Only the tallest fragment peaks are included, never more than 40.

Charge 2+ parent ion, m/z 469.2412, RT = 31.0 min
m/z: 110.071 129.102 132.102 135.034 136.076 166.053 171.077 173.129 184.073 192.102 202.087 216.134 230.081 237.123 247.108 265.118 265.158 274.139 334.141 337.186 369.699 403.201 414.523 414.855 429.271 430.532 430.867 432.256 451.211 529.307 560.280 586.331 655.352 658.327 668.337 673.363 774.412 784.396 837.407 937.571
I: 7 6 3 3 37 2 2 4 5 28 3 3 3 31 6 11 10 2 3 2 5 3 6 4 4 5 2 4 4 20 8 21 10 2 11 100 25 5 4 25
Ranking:
1) YTSGPGSRI	high
Mods: none
Elemental formula: C40H64N12O14
Monoisotopic mass: 936.4665 Da
Mass error: +1.4 ppm
Cleavages seen: 6 of 8
From protein: Keratin, type II cytoskeletal 8 (KRT8, P05787)
Precursor neutral mass: 936.468 Da
Ion assignments: 132.102 is y(1), 136.076 is Y immonium, 237.123 is a(2), 247.108 is b(2)-H2O, 265.118 is b(2), 265.158 is y(5)++, 334.141 is b(3)-H2O, 337.186 is y(7)++, 432.256 is y(4), 529.307 is y(5), 586.331 is y(6), 655.352 is y(7)-H2O, 673.363 is y(7), 774.412 is y(8)

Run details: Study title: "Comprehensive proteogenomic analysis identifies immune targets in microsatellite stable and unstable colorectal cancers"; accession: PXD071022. The analysed material came from Homo sapiens. Recorded for this sample: material: primary tumor tissue (colon); clinical group: colorectal adenocarcinoma; extract: HLA class I peptides (W6/32 immunoprecipitation). No protease digestion was performed before the peptides were measured. Measurements were performed with Orbitrap Ascend as the instrument.